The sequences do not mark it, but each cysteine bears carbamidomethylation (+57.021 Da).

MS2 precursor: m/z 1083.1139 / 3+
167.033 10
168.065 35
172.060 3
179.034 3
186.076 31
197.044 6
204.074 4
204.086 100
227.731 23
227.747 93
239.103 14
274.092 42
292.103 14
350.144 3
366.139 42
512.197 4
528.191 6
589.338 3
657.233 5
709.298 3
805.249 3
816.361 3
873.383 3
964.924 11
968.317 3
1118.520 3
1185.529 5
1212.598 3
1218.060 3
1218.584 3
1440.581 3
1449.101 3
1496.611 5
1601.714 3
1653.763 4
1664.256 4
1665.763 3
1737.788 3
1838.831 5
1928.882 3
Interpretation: FPSGNQGGAGPSQGSGGGTGGNVYTEDNDDDLYG - tentative
Precursor neutral mass: 3246.320 Da
Peaks accounted for: 239.103 -> y2 | 816.361 -> b9 | 873.383 -> b10 | 1185.529 -> b13 | 1601.714 -> b19 | 1928.882 -> b23

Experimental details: Peptides were generated by digestion with trypsin. Peptide fragmentation: HCD.